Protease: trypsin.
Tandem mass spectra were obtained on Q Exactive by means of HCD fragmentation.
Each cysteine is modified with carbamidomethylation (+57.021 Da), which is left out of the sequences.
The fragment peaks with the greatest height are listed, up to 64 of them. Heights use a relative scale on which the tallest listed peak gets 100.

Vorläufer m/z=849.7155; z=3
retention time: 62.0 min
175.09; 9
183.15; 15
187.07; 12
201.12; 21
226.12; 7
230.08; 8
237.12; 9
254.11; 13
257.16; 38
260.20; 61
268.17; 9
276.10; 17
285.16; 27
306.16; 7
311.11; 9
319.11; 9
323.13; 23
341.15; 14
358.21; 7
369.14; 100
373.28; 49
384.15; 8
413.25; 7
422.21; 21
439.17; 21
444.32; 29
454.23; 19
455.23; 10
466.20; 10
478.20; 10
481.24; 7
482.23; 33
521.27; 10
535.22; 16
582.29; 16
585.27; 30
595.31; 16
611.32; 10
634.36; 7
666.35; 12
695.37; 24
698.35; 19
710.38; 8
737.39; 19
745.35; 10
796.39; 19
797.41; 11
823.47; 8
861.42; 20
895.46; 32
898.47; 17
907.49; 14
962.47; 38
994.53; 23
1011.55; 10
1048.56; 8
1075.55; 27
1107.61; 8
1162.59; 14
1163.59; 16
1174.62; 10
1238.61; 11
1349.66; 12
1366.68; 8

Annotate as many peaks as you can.
422.21: y3 +M(ox)QK
585.27: y4 +Y
698.35: y5 +L
861.42: y6 +Y
962.47: y7 +T
1075.55: y8 +I
1238.61: y9 +Y
1366.68: y10 +Q
254.11: b3 +(pyro)-QAA
369.14: b4 +D
482.23: b5 +L
257.16: y2-H2O
358.21: y3-CH4SO
521.27: y4-CH4SO
634.36: y5-CH4SO
898.47: y7-CH4SO
1011.55: y8-CH4SO
1174.62: y9-CH4SO
1349.66: y10-NH3
226.12: a3
341.15: a4
454.23: a5
319.11: int(CTG)
439.17: int(YM(ox)Q)

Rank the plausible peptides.
(pyro)-QAADLCTGAYM(ox)QYITYLYM(ox)QK
Chance of being right: 99%

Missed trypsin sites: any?
Zero.